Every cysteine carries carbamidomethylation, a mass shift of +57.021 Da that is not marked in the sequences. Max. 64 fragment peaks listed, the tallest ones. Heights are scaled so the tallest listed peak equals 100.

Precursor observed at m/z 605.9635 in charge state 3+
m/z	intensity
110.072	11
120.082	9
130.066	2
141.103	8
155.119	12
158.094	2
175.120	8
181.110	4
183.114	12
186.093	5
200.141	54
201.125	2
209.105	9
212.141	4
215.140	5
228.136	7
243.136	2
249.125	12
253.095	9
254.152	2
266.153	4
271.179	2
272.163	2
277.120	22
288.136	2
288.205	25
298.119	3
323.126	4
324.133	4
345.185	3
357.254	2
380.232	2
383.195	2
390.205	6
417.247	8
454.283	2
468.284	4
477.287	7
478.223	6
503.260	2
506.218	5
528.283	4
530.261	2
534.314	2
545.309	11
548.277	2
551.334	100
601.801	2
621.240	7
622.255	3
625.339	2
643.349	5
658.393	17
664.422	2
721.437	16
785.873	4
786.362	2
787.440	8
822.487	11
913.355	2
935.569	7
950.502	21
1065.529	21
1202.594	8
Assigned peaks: 175.120 [y1 +R]; 288.205 [y2 +L]; 417.247 [y3 +E]; 545.309 [y4 +Q]; 658.393 [y5 +L]; 787.440 [y6 +E]; 950.502 [y7 +Y]; 1065.529 [y8 +D]; 1202.594 [y9 +H]; 601.801 [y9++]; 228.136 [b2 +NI]; 158.094 [y1-NH3]; 271.179 [y2-NH3]; 528.283 [y4-NH3]; 785.873 [y12-H2O++]; 786.362 [y12-NH3++]; 506.218 [b8-H2O++]; 200.141 [a2]; 324.133 [internal-AHD]; 110.072 [Imm-H]
First choice: NIEWAHDYELQELR (99%)
Mods: none; Chemical formula: C81H118N22O26; Monoisotopic mass: 1814.8588 Da; Precursor mass error: +5.5 ppm; Share of listed intensity explained: 40%; Protein's organism: Homo sapiens; Precursor neutral mass: 1814.869 Da; Residues whose order the peaks leave open: N1-I2, E3-A5

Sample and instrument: Organism(s): Homo sapiens. MS/MS fragmentation: HCD.